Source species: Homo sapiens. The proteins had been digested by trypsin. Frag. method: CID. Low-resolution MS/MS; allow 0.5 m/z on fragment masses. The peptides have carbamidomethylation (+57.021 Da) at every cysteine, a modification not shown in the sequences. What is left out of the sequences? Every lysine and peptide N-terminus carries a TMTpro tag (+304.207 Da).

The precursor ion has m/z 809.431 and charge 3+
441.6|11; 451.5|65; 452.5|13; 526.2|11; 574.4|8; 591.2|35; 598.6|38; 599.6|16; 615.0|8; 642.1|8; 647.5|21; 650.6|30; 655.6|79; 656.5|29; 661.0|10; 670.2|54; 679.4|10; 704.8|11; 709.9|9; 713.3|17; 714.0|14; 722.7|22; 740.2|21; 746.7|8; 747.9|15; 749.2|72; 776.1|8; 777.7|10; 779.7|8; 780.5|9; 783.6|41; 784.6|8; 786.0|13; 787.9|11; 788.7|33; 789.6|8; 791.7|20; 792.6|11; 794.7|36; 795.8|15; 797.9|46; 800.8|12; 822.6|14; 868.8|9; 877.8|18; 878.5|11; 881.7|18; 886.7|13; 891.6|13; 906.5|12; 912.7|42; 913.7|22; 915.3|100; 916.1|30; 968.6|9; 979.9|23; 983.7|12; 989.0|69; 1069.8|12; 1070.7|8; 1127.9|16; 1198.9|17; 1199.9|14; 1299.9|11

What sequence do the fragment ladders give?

For the precursor at m/z 809.431 in charge state 3+, the neutral mass is 2425.271 Da.

y-ion series, C-terminus onward, starting at 19.018 (water plus a proton):
y1 451.5: +432.5 = K(+304.21)
y2 598.6: +147.1 = F
y3 655.6: +57.0 = G
y4 783.6: +128.0 = Q
y5 912.7: +129.1 = E
y6 983.7: +71.0 = A
y7 1070.7: +87.0 = S
y8 1127.9: +57.2 = G
What remains between the final y ion and the whole peptide (MH+)? 1298.4 = a gap that this step does not resolve

The b series is read from the N-terminus and starts from a proton (1.007):
b 647.5: +646.5 = a gap (could be R + W, after taking off the terminal +304.21, in either order)
b 794.7: +147.2 = F
b 881.7: +87.0 = S
b 968.6: +86.9 = S
b 1069.8: +101.2 = T
b 1198.9: +129.1 = E
b 1299.9: +101.0 = T

Reading, N- to C-terminus: <gap 646.5>FSSTETGSAEQGFK (unresolved stretches are given as masses).

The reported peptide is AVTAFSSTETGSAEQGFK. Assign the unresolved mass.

The gap of 646.5 is (tmtpro)-AVTA, calculated 646.397.
Calculated mass 2425.262 Da; observed 2425.271 Da.

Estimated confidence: 0.99
Peak labels: 451.5 y1 | 598.6 y2 | 655.6 y3 | 783.6 y4 | 912.7 y5 | 983.7 y6 | 1070.7 y7 | 1127.9 y8 | 615.0 y9^2 | 647.5 b4 | 794.7 b5 | 881.7 b6 | 968.6 b7 | 1069.8 b8 | 1198.9 b9 | 1299.9 b10 | 650.6 b10^2 | 722.7 b12^2 | 822.6 b14^2 | 886.7 b15^2 | 915.3 b16^2 | 591.2 b9-H2O^2 | 670.2 b11-H2O^2 | 749.2 b13-H2O^2 | 877.8 b15-H2O^2 | 452.5 y1 13C | 599.6 y2 13C | 656.5 y3 13C | 784.6 y4 13C | 795.8 b5 13C | 913.7 y5 13C | 1199.9 b9 13C